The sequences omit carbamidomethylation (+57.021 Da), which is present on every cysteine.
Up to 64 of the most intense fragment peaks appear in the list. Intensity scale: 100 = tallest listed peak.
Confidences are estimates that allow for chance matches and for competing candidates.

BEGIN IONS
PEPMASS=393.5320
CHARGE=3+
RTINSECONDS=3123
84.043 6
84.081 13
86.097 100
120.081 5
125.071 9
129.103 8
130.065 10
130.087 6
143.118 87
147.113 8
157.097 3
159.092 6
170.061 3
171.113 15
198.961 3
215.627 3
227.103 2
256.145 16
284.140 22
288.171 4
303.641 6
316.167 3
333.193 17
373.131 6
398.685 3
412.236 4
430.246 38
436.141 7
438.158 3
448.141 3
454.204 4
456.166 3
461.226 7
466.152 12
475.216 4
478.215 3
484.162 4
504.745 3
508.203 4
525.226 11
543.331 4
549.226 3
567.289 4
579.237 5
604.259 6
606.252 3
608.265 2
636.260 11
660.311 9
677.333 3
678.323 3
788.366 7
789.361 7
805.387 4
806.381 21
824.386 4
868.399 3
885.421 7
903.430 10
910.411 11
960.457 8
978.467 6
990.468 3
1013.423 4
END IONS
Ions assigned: Imm-L/I 86.097, a2 143.118, y3 430.246, int. PW 284.140, y6-H2O 806.381, y2 333.193, int. PW-CO 256.145, b2 171.113, Imm-K-NH3 84.081, int. SPE(al)Q 466.152, b6 636.260, y7-H2O 903.430, y1 147.113, y1-H2O 129.103, y7^2+ 461.226, Imm-Q-NH3 84.043, Imm-W 159.092, y1-NH3 130.087, y4 543.331, y6 824.386, b5 508.203, y3-H2O 412.236, y2-NH3 316.167, y8-H2O 990.468, y3^2+ 215.627, y8^2+ 504.745, a6 608.265
Top hit: GLSPEQLPWK and an aluminium ion in place of three protons (+23.958 Da), position not fixed by the fragments, probability 90%
Observed mass: 1177.574 Da

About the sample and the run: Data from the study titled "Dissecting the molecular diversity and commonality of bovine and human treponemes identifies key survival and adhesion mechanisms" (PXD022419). Experimental condition: organism: Treponema phagedenis; material: cell pellet. Cleaved with trypsin. These spectra were measured on Q Exactive.